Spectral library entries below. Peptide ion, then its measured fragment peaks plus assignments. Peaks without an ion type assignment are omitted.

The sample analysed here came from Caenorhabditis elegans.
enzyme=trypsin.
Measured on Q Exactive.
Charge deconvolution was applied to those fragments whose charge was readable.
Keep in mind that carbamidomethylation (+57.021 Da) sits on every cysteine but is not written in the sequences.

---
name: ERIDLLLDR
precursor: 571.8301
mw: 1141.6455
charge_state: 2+
peaks:
- {x: 175.119, rel: 145, annotation: "y1"}
- {x: 269.122, rel: 20, annotation: "b2-NH3"}
- {x: 273.118, rel: 14, annotation: "y2-NH3"}
- {x: 514.261, rel: 34, annotation: "b4"}
- {x: 627.342, rel: 10, annotation: "b5"}
- {x: 629.398, rel: 44, annotation: "y5"}
- {x: 740.428, rel: 21, annotation: "b6"}
- {x: 744.422, rel: 11, annotation: "y6"}
- {x: 857.512, rel: 29, annotation: "y7"}
- {x: 968.537, rel: 105, annotation: "b8"}
- {x: 1013.612, rel: 83, annotation: "y8"}
- {x: 1142.651, rel: 999, annotation: "parent"}
Match confidence: high, 99%